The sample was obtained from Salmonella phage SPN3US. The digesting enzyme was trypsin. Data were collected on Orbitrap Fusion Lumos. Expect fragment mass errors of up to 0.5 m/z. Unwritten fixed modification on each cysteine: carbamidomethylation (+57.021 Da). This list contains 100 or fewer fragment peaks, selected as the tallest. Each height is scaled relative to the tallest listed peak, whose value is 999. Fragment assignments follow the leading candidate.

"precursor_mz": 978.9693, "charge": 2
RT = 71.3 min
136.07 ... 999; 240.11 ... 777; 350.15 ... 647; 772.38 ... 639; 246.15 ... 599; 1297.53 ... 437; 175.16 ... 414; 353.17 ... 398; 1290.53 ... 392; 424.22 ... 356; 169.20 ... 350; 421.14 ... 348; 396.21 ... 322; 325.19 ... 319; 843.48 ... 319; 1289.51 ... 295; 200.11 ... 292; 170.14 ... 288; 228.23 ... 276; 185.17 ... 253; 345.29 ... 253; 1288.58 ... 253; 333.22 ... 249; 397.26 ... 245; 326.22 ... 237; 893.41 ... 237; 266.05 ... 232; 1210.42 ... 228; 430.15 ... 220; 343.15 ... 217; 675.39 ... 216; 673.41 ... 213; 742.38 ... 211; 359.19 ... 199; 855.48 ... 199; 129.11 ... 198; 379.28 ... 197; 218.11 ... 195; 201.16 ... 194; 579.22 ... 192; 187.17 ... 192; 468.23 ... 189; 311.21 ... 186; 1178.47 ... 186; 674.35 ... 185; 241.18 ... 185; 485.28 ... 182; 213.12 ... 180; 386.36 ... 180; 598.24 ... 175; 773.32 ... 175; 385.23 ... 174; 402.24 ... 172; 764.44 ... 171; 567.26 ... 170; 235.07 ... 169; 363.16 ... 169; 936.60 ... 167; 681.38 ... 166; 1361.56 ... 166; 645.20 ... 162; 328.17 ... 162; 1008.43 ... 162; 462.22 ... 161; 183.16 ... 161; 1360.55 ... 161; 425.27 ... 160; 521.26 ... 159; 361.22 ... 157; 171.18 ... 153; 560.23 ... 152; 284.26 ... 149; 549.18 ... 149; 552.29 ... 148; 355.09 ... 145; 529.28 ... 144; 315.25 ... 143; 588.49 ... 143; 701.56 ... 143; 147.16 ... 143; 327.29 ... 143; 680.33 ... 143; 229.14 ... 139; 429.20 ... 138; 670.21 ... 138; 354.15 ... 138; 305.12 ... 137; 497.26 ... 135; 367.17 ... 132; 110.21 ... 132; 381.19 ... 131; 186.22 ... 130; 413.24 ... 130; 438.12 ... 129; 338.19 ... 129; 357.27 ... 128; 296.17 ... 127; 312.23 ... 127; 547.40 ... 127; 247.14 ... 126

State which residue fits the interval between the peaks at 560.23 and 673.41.
The match is leucine or isoleucine (L/I): gap 113.18, residue mass 113.08.

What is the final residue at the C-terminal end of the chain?
R = arginine.

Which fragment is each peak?
- y14^2, 772.38
- b2, 246.15
- y1, 175.16
- b4-H2O, 396.21
- b3-H2O, 325.19
- b2-H2O, 228.23
- y11, 1288.58
- y3, 333.22
- b3, 343.15
- y6, 673.41
- a2, 218.11
- b5-NH3, 468.23
- b5, 485.28
- b6, 598.24
- y5, 560.23
- a3 or y3-H2O, 315.25
- y12^2, 680.33

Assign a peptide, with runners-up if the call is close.
NMPAALAPCENDLLNGTR (confidence 99%)

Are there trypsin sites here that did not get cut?
No.